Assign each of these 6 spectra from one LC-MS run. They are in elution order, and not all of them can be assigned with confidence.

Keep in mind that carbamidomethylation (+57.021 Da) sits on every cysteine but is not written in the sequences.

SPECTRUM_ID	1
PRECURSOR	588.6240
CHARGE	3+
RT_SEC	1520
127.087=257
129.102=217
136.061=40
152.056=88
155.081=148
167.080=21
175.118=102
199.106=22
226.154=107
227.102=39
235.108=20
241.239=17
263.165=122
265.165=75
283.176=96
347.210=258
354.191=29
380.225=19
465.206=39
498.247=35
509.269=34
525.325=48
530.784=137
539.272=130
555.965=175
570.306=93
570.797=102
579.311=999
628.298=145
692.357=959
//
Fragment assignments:
| m/z | ion |
|---|---|
| 175.118 | y1 +R |
| 525.325 | y4 +PPR |
| 263.165 | y4^2 |
| 347.210 | y6^2 +PA |
| 628.298 | y12^2 |
| 155.081 | b2 +GP |
| 283.176 | b3 +K |
| 380.225 | b4 +P |
| 509.269 | b5 +E |
| 530.784 | y11-98^2 |
| 579.311 | y12-98^2 |
| 692.357 | y14-98^2 |
| 265.165 | b3-18 |
| 127.087 | a2 |
| 555.965 | p-98^3 |
| 199.106 | int PE-28 |
| 226.154 | int PK |
| 227.102 | int PE |
Top candidate: GPKPEPPGSGS[Phospho]PAPPRR
Confidence in the match: 85%
Close rivals: GPKPEPPGS[Phospho]GSPAPPRR [15%]
The peaks do not settle the modification site.
Molecular formula: C73H119N24O25P; Precursor mass error: -0.8 ppm; Bonds covered: 7 of 16; Protein: G patch domain-containing protein 8 (GPATCH8, Q9UKJ3); Residues: 730-746; Precursor neutral mass: 1762.850 Da; Residues whose order the peaks leave open: G1-P2, P6-S11, P12-A13, P14-R16

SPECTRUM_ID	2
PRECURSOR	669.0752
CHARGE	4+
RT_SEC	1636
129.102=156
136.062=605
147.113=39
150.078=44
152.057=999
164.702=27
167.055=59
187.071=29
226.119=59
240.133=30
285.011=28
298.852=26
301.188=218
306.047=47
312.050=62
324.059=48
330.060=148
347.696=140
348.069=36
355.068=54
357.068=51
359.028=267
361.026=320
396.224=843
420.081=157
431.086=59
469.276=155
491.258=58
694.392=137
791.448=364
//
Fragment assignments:
| m/z | ion |
|---|---|
| 147.113 | y1 +K |
| 301.188 | y3 +PG |
| 469.276 | y5 +PA |
| 694.392 | y7 +PQ |
| 347.696 | y7^2 |
| 791.448 | y8 +P |
| 396.224 | y8^2 |
| 129.102 | y1-18 |
| 240.133 | b2-18 |
| 226.119 | int APG |
| 491.258 | int PAPPQ |
Top candidate: KETTSGTSTEPVKNSS[Phospho]PAPPQPAPGK
Confidence in the match: 35%
Close rivals: KETTSGTSTEPVKNS[Phospho]SPAPPQPAPGK [10%]; other [55%]
The peaks do not settle the modification site.
Precursor neutral mass: 2672.272 Da

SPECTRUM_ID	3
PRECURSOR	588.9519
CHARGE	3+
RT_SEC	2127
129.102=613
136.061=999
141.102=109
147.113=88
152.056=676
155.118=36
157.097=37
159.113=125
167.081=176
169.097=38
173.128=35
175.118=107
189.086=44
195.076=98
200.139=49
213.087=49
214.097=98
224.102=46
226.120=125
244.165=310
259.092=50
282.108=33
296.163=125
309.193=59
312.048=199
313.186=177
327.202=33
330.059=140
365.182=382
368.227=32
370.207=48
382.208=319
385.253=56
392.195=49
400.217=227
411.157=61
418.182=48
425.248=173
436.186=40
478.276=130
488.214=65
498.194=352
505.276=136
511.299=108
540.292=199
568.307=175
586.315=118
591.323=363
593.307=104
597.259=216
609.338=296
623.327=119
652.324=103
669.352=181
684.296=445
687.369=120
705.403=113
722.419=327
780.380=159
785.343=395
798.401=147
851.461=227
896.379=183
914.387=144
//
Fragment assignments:
| m/z | ion |
|---|---|
| 147.113 | y1 +K |
| 244.165 | y2 +P |
| 498.194 | y4 +SS[Phospho] |
| 597.259 | y5 +V |
| 684.296 | y6 +S |
| 785.343 | y7 +T |
| 914.387 | y8 +E |
| 200.139 | b2 +KA |
| 368.227 | b4 +PA |
| 425.248 | b5 +G |
| 609.338 | b7 +PS |
| 722.419 | b8 +L |
| 851.461 | b9 +E |
| 129.102 | y1-18 |
| 313.186 | y3-98 |
| 157.097 | y3-98^2 |
| 400.217 | y4-98 |
| 586.315 | y6-98 |
| 687.369 | y7-98 |
| 896.379 | y8-18 |
| 505.276 | b6-17 |
| 591.323 | b7-18 |
| 296.163 | b7-18^2 |
| 141.102 | int AP-28 |
| 169.097 | int AP |
| 189.086 | int TS |
| 226.120 | int PAG |
| 259.092 | int EE |
Top candidate: KAPAGPSLEETSVSS[Phospho]PK
Confidence in the match: 99%
Molecular formula: C72H122N19O30P; Precursor mass error: -0.2 ppm; Bonds covered: 12 of 16; Protein: HEAT repeat-containing protein 6 (HEATR6, Q6AI08); Residues: 629-645; Precursor neutral mass: 1763.834 Da; Residues whose order the peaks leave open: K1-A2, P3-A4, P6-S7, S14-S15

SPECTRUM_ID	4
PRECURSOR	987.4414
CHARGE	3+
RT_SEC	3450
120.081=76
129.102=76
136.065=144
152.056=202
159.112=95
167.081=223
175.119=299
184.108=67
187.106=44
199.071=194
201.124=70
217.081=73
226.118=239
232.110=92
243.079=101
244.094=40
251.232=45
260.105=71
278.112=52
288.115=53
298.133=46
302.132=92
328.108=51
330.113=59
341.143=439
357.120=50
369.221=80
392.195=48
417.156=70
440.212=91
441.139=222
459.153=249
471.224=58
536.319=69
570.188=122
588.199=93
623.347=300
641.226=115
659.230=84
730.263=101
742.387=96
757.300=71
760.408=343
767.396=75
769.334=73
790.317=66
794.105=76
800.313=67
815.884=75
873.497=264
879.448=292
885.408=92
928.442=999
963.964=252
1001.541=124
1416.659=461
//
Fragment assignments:
| m/z | ion |
|---|---|
| 175.119 | y1 +R |
| 536.319 | y4 +FTL |
| 623.347 | y5 +S |
| 760.408 | y6 +H |
| 873.497 | y7 +L |
| 1001.541 | y8 +Q |
| 1416.659 | y11 +TY[Phospho]A |
| 815.884 | y13^2 +DV |
| 928.442 | y15^2 +PQ |
| 963.964 | y16^2 +A |
| 260.105 | b2 +QM |
| 742.387 | y6-18 |
| 243.079 | b2-17 |
| 357.120 | b3-18 |
| 459.153 | b4-17 |
| 588.199 | b5-17 |
| 659.230 | b6-17 |
| 730.263 | b7-17 |
| 800.313 | b8-18 |
| 232.110 | a2 |
| 199.071 | int DT-18 |
| 201.124 | int VT |
| 217.081 | int DT |
| 226.118 | int PQ |
| 244.094 | int QD |
| 302.132 | int TEA |
| 341.143 | int PQD |
| 440.212 | int PQDV |
| 120.081 | imm F |
Top candidate: QMDTEAAASEAPQDVTY[Phospho]AQLHSFTLR
Confidence in the match: 55%
Close rivals: QMDTEAAASEAPQDVT[Phospho]YAQLHSFTLR [30%]
The peaks do not settle the modification site.
Protein: Leukocyte immunoglobulin-like receptor subfamily B member 4 (LILRB4, Q8NHJ6); Residues: 396-421; Precursor neutral mass: 2959.302 Da

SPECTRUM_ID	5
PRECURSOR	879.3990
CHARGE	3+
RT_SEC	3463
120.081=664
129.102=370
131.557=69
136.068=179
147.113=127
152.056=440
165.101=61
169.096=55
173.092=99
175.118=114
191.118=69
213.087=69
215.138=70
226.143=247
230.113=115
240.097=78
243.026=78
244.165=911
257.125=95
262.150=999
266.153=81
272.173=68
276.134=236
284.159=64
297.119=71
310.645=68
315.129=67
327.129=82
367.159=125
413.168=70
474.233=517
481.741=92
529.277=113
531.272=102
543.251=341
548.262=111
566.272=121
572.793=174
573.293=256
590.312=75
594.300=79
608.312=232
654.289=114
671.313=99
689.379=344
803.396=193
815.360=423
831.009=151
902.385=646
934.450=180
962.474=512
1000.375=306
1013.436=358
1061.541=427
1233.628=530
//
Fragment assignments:
| m/z | ion |
|---|---|
| 175.118 | y1 +R |
| 262.150 | y2 +S |
| 474.233 | y4 +PD |
| 1000.375 | y9 |
| 566.272 | b5 |
| 962.474 | b9 |
| 481.741 | b9^2 |
| 1061.541 | b10 +V |
| 531.272 | b10^2 |
| 1233.628 | b12 +TA |
| 934.450 | b18^2 |
| 543.251 | y5-98 |
| 671.313 | y6-98 |
| 815.360 | y8-98 |
| 902.385 | y9-98 |
| 548.262 | b5-18 |
| 572.793 | b11-18^2 |
| 608.312 | b12-18^2 |
| 173.092 | int TA |
| 213.087 | int PD |
| 257.125 | int QQ |
| 276.134 | int FQ |
| 120.081 | imm F |
Top candidate: SPLMHPDALVTAFQQSGSQS[Phospho]PDSR
Confidence in the match: 90%
Molecular formula: C108H171N32O41PS; Precursor mass error: +0.5 ppm; Bonds covered: 9 of 23; Protein: TBC1 domain family member 8 (TBC1D8, O95759); Residues: 445-468; Precursor neutral mass: 2635.175 Da; Residues whose order the peaks leave open: S1-H5, P6-L9, T11-A12, F13-Q15, S16-S18, Q19-S20, P21-D22

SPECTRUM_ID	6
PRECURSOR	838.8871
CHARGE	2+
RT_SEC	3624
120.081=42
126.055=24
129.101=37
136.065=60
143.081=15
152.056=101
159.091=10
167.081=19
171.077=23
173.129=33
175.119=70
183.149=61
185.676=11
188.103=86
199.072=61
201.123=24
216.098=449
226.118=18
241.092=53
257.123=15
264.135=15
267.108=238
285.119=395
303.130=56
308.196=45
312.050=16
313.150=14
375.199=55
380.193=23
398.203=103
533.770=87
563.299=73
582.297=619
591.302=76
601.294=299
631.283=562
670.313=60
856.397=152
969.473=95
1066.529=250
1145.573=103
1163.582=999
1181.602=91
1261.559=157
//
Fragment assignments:
| m/z | ion |
|---|---|
| 175.119 | y1 +R |
| 375.199 | y3 +AE |
| 601.294 | y5 +PE |
| 1261.559 | y10 |
| 631.283 | y10^2 |
| 216.098 | b2 +NT |
| 303.130 | b3 +S |
| 670.313 | y6-98 |
| 856.397 | y7-98 |
| 969.473 | y8-98 |
| 1066.529 | y9-98 |
| 533.770 | y9-98^2 |
| 1163.582 | y10-98 |
| 582.297 | y10-98^2 |
| 199.072 | b2-17 |
| 285.119 | b3-18 |
| 398.203 | b4-18 |
| 188.103 | a2 |
| 173.129 | int SL-28 |
| 201.123 | int SL |
| 308.196 | int LPP |
| 159.091 | imm W |
Top candidate: NTSLPPLWS[Phospho]PEAER
Confidence in the match: 99%
Molecular formula: C71H110N19O26P; Precursor mass error: -0.6 ppm; Bonds covered: 6 of 13; Protein: Nuclear pore complex protein Nup153 (NUP153, P49790); Residues: 201-214; Precursor neutral mass: 1675.760 Da; Residues whose order the peaks leave open: N1-T2, P5-S9, P10-E11, A12-E13

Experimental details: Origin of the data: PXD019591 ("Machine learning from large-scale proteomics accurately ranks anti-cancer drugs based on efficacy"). Sample organism: Homo sapiens. Experimental condition: material: cancer cell line. Peptides were generated by digestion with trypsin. Measured on Q Exactive Plus.